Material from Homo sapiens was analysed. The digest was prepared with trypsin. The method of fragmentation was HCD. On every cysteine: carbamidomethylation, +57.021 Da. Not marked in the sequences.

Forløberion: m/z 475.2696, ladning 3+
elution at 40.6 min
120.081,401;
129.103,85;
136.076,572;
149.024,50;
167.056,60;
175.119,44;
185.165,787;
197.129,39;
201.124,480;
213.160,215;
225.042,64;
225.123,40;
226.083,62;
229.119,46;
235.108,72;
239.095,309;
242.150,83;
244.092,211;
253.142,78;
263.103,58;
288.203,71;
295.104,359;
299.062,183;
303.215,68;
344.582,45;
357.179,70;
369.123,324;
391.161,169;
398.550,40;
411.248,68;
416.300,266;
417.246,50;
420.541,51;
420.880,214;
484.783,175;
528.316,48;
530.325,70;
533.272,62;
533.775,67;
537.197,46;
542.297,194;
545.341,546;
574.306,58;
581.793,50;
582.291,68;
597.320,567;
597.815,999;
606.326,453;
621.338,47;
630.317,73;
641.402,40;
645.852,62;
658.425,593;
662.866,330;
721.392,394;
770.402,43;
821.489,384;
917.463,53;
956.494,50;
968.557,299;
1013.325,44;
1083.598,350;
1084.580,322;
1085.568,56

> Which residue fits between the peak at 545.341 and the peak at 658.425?
The difference is 113.084, which corresponds to leucine or isoleucine (L/I), residue mass 113.084.

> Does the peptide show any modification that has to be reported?
No, nothing to report.

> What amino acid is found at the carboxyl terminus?
Lysine, written K.

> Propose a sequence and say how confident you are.
VLQDFYLELRK, 0.99

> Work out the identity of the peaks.
120.081 Imm-F, 129.103 y1-H2O, 136.076 Imm-Y, 185.165 a2, 213.160 b2, 235.108 int. DF-CO, 242.150 int. LQ, 244.092 int. QD, 263.103 int. DF, 303.215 y2, 357.179 int. LQD, 391.161 int. QDF, 411.248 y6++, 416.300 y3, 484.783 y7++, 528.316 y4-NH3, 542.297 y8++, 545.341 y4, 597.320 y9-H2O++, 597.815 y9-NH3++, 606.326 y9++, 641.402 y5-NH3, 658.425 y5, 662.866 y10++, 821.489 y6, 968.557 y7